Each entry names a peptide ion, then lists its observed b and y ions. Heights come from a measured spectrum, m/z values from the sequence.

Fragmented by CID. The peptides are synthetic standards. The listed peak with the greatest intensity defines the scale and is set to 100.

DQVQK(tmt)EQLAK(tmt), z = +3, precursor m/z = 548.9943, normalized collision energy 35
244.093 14 b2+
343.161 10 b3+
344.731 4 y4++
376.276 32 y1+
409.253 2 y5++
414.742 20 b5++
447.313 87 y2+
471.220 10 b4+
479.264 28 b6++
560.397 43 y3+
587.882 20 y6++
599.835 100 b8++
635.354 35 b9++
651.911 32 y7++
688.456 14 y4+
701.445 9 y8++
817.498 9 y5+
828.478 3 b5+
957.520 4 b6+

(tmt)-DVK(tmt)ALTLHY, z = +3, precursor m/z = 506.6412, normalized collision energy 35
182.081 1 y1+
401.265 3 b3++
432.224 18 y3+
493.326 11 b5++
533.272 2 y4+
543.850 98 b6++
587.363 24 y8++
600.392 100 b7++
646.356 1 y5+
668.921 13 b8++

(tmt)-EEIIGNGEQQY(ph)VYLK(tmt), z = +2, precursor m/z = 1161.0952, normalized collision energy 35
359.213 18 b1+
376.276 39 y1+
488.255 78 b2+
489.360 44 y2+
601.339 83 b3+
652.423 61 y3+
714.424 100 b4+
751.492 31 y4+
771.445 28 b5+
804.387 2 y11++
860.929 3 y12++
885.488 56 b6+
917.471 2 y13++
942.509 17 b7+
981.992 1 y14++
994.521 23 y5+
1071.552 60 b8+
1199.611 31 b9+
1250.638 2 y7+
1327.669 18 b10+
1379.681 3 y8+
1436.702 46 y9+
1550.745 20 y10+
1570.699 18 b11+
1607.767 90 y11+
1669.767 29 b12+
1720.851 38 y12+
1832.831 18 b13+
1833.935 27 y13+
1945.915 37 b14+
1962.978 4 y14+

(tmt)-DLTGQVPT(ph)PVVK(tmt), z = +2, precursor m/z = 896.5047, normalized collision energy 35
345.197 5 b1+
376.276 27 y1+
458.281 5 b2+
475.344 11 y2+
559.329 12 b3+
574.413 2 y3+
616.350 12 b4+
617.344 10 y9++
667.868 1 y10++
671.465 100 y4+
724.410 3 y11++
744.409 24 b5+
843.477 95 b6+
852.479 24 y5+
940.530 2 b7+
949.532 32 y6+
1048.600 4 y7+
1121.544 2 b8+
1176.659 2 y8+
1218.597 1 b9+
1233.681 3 y9+
1317.665 5 b10+
1334.728 1 y10+
1416.734 9 b11+
1447.812 3 y11+

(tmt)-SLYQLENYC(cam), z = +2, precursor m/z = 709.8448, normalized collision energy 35
317.202 83 b1+
342.112 12 y2+
430.286 100 b2+
456.155 10 y3+
585.197 8 y4+
593.350 9 b3+
698.281 11 y5+
721.408 11 b4+
826.340 7 y6+
834.492 18 b5+
963.535 29 b6+
989.403 2 y7+
1077.578 22 b7+
1240.641 33 b8+

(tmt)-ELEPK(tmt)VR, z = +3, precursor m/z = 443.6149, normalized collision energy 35
175.119 15 y1+
359.213 8 b1+
364.753 100 y4++
429.274 7 y5++
472.297 10 b2+
485.816 16 y6++
528.329 35 b5++
577.863 56 b6++
601.339 40 b3+
728.498 1 y4+

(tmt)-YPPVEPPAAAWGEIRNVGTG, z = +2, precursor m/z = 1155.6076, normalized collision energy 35
393.234 9 b1+
490.286 1 b2+
603.321 2 y6+
686.407 4 b4+
716.405 7 y7+
748.386 12 y15++
815.450 20 b5+
845.448 1 y8+
902.469 3 y9+
910.968 3 y18++
912.503 1 b6+
932.501 2 b15++
959.495 100 y19++
989.523 2 b16++
1039.057 5 b17++
1067.568 2 b18++
1080.593 5 b8+
1088.548 4 y10+
1118.092 4 b19++
1159.585 2 y11+
1222.667 2 b10+
1230.623 2 y12+
1301.660 2 y13+
1398.712 3 y14+
1408.746 1 b11+
1495.765 47 y15+
1594.810 3 b13+
1624.808 5 y16+
1723.876 1 y17+
1820.929 3 y18+
1917.982 20 y19+

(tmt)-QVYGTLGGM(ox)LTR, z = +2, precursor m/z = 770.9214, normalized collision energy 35
276.167 4 y2+
358.229 100 b1+
382.210 2 y7++
389.251 5 y3+
432.734 2 y8++
457.297 79 b2+
461.245 2 y9++
536.286 4 y4+
542.776 2 y10++
592.311 28 y11++
593.308 12 y5+
620.361 60 b3+
650.329 26 y6+
677.382 21 b4+
763.413 17 y7+
778.430 21 b5+
864.461 12 y8+
891.514 35 b6+
921.482 42 y9+
948.535 20 b7+
1005.557 10 b8+
1084.546 76 y10+
1152.592 12 b9+
1183.614 56 y11+
1265.676 10 b10+
1366.724 35 b11+

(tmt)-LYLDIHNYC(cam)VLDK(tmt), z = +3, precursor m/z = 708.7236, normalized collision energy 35
343.254 11 b1+
376.276 49 y1+
432.247 2 y5++
491.303 24 y2+
492.789 23 b6++
506.318 3 b2+
513.778 4 y6++
549.811 55 b7++
570.800 3 y7++
604.387 43 y3+
619.402 7 b3+
631.343 37 b8++
639.329 14 y8++
695.871 72 y9++
703.455 8 y4+
734.429 100 b4+
753.385 2 y10++
760.892 19 b10++
817.434 39 b11++
847.513 21 b5+
863.486 26 y5+
874.948 31 b12++
891.458 7 y12++
984.572 32 b6+
1026.549 18 y6+
1098.615 1 b7+
1140.592 14 y7+
1261.678 4 b8+